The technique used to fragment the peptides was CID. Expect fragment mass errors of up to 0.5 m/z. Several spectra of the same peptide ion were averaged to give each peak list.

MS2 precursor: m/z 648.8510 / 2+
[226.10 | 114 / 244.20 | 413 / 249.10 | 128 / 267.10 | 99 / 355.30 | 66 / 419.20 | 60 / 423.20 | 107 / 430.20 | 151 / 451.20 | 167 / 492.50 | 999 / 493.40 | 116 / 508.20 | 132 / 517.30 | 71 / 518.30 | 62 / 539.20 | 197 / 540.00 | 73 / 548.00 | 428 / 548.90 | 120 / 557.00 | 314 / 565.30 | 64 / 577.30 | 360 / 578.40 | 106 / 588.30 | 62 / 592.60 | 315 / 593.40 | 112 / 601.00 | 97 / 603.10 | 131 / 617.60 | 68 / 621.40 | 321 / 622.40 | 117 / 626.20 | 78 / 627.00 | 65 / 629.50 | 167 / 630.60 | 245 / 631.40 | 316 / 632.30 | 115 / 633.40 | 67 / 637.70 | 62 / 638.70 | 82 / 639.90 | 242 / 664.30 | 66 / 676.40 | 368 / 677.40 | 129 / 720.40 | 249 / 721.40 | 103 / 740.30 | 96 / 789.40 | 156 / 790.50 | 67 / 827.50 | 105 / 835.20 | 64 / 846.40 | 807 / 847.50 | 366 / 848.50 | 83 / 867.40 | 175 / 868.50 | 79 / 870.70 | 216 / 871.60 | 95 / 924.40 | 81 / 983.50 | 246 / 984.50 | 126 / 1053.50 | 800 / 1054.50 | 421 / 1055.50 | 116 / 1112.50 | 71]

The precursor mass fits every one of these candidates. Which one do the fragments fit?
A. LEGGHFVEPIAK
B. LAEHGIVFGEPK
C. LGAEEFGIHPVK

LAEHGIVFGEPK, choice B.

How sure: 0.99
Interpreted peaks: 226.10 -> y2-H2O; 244.20 -> y2; 355.30 -> y3-H2O; 423.20 -> a4; 430.20 -> y4; 451.20 -> b4; 492.50 -> y9^2; 508.20 -> b5; 557.00 -> y10^2; 577.30 -> y5; 578.40 -> y5 M+1; 592.60 -> y11^2; 621.40 -> b6; 622.40 -> b6 M+1; 639.90 -> prec-H2O^2; 676.40 -> y6; 677.40 -> y6 M+1; 720.40 -> b7; 721.40 -> b7 M+1; 789.40 -> y7; 790.50 -> y7 M+1; 846.40 -> y8; 847.50 -> y8 M+1; 867.40 -> b8; 868.50 -> b8 M+1; 924.40 -> b9; 983.50 -> y9; 984.50 -> y9 M+1; 1053.50 -> b10; 1054.50 -> b10 M+1; 1112.50 -> y10